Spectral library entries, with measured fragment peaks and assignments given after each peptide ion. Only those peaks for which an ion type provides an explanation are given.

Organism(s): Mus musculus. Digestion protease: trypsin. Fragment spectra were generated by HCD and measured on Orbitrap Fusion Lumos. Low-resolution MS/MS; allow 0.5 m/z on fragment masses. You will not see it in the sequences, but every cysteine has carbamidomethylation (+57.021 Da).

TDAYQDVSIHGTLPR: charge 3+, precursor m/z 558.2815
136.09 [17] "Y immonium"
189.11 [32] "a(2)"
217.10 [84] "b(2)"
270.12 [7] "b(3)-H2O"
272.18 [8] "y(2)"
288.10 [46] "b(3)"
340.70 [14] "y(6)²⁺"
423.16 [8] "a(4)"
440.74 [23] "y(8)²⁺ or b(8)²⁺"
462.93 [9] "y(12)³⁺"
490.31 [24] "y(9)²⁺"
543.31 [39] "y(5)"
544.18 [6] "y(5) 13C"
547.74 [43] "y(10)²⁺"
552.51 [15] "precursor-H2O³⁺"
611.77 [67] "y(11)²⁺"
680.31 [30] "y(6)"
681.25 [8] "y(6) 13C"
693.30 [69] "y(12)²⁺"
729.37 [100] "y(13)²⁺"
786.28 [27] "y(14)²⁺"
793.33 [9] "b(7)"
880.46 [27] "y(8)"
881.43 [13] "y(8) 13C"
979.45 [7] "y(9)"
1094.59 [13] "y(10)"
1095.51 [7] "y(10) 13C"
P(correct): 0.99

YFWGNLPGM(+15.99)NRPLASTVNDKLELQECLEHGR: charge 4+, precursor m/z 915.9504
159.14 [15] "W immonium"
283.14 [22] "a(2)"
311.17 [10] "b(2)"
369.18 [3] "y(3)"
498.14 [3] "y(4)"
554.20 [3] "b(4)"
651.21 [3] "b(5)-NH3"
764.32 [6] "b(6)-NH3"
781.33 [6] "b(6)"
782.34 [3] "b(6) 13C"
900.38 [4] "y(7)"
961.00 [100] "b(17)²⁺ or y(25)³⁺"
998.78 [16] "y(26)³⁺"
1028.38 [4] "y(8)"
1036.66 [16] "y(27)³⁺"
1055.68 [44] "y(28)³⁺ or b(27)³⁺"
1117.65 [38] "y(29)³⁺"
1141.42 [3] "y(9)"
1270.48 [4] "y(10)"
1383.59 [3] "y(11)"
P(correct): 0.99

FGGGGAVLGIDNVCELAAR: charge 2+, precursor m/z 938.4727
228.09 [14] "y(2)-H2O"
244.10 [13] "b(3)-H2O"
301.13 [10] "b(4)-H2O"
430.21 [16] "y(4)"
447.18 [21] "b(6)"
518.28 [18] "a(7)"
528.17 [15] "b(7)-H2O"
546.24 [30] "b(7)"
631.26 [12] "a(8)"
641.24 [10] "b(8)-H2O"
659.28 [27] "b(8)"
660.12 [13] "b(8) 13C"
719.24 [16] "y(6)"
818.30 [11] "y(7)"
932.35 [18] "y(8)"
1047.46 [46] "y(9)"
1048.43 [21] "y(9) 13C"
1160.51 [14] "y(10)"
1217.49 [100] "y(11)"
1218.48 [76] "y(11) 13C"
1330.58 [70] "y(12)"
1331.58 [61] "y(12) 13C"
1429.48 [12] "b(15)-NH3"
1429.83 [17] "y(13)"
P(correct): 0.99

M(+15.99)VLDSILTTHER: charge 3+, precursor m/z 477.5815
175.11 [16] "y(1)"
219.15 [75] "a(2)"
247.08 [31] "b(2)"
360.13 [16] "b(3)"
378.64 [31] "y(6)²⁺"
435.15 [14] "y(7)²⁺"
441.19 [31] "y(3)"
536.25 [38] "y(9)²⁺"
542.17 [35] "y(4)"
592.78 [58] "y(10)²⁺"
642.23 [13] "y(11)²⁺"
643.19 [100] "y(5)"
644.10 [21] "y(5) 13C"
756.32 [69] "y(6)"
757.23 [17] "y(6) 13C"
869.37 [12] "y(7)"
P(correct): 0.99

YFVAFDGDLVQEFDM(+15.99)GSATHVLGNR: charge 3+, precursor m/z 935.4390
175.15 [11] "y(1)"
283.13 [78] "a(2)"
311.14 [100] "b(2)"
346.14 [17] "y(3)"
410.17 [35] "b(3)"
411.08 [13] "b(3) 13C"
453.20 [9] "a(4)"
459.15 [25] "y(4)"
460.07 [10] "y(4) 13C"
481.15 [15] "b(4)"
558.24 [12] "y(5)"
695.29 [18] "y(6)"
775.33 [14] "y(14)²⁺ or y(21)³⁺"
796.34 [10] "y(7)"
839.83 [17] "y(15)²⁺"
945.91 [17] "y(17)²⁺"
1011.49 [10] "y(10)"
1031.36 [30] "y(19)²⁺"
1089.40 [28] "y(20)²⁺"
1158.51 [16] "y(11)"
1162.95 [45] "y(21)²⁺"
1198.52 [48] "y(22)²⁺"
1247.93 [29] "y(23)²⁺"
1420.55 [14] "y(13)"
1677.68 [14] "y(15)"
P(correct): 0.99